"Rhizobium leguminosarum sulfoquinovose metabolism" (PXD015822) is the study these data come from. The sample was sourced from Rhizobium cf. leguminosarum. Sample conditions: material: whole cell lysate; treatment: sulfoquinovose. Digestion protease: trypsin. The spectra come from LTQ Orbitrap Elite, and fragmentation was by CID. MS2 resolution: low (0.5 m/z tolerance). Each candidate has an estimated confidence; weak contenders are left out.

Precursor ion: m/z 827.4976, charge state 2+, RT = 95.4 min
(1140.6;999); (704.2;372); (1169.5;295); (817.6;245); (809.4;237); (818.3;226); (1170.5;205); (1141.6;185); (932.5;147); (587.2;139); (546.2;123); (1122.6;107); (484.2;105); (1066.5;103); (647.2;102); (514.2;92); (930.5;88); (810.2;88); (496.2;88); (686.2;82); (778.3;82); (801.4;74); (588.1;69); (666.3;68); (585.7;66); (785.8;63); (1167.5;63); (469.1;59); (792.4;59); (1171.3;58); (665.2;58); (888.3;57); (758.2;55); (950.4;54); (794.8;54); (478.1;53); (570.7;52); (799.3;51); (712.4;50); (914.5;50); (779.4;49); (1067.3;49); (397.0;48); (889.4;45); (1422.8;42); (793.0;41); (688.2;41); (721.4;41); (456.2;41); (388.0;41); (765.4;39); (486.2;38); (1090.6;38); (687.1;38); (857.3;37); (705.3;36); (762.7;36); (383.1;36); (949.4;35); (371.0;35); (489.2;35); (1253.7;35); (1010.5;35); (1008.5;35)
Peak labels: 388.0 is y4; 489.2 is y5; 546.2 is y6; 647.2 is y7; 704.2 is y8; 930.5 is y10; 1140.6 is y12; 570.7 is y12++; 1253.7 is y13; 721.4 is y15++; 514.2 is b5; 950.4 is b9; 1422.8 is b15; 371.0 is y4-NH3; 686.2 is y8-H2O; 799.3 is y9-H2O; 1122.6 is y12-H2O; 383.1 is b4-H2O; 496.2 is b5-H2O; 932.5 is b9-H2O; 1090.6 is b11-H2O; 486.2 is a5; 809.4 is a8; 818.3 is prec-H2O++; 705.3 is y8 M+1; 1141.6 is y12 M+1
Candidates, best first:
* LVSTLPLLLGTGTGVGR - firm
PTMs: none
Chemical formula: C74H132N20O22
Precursor mass error: -1.1 ppm
Cleavages seen: 10 of 16
Precursor neutral mass: 1652.981 Da
Stretches of unproven order: L1-V2, S3-T4, P6-L7, G14-V15, G16-R17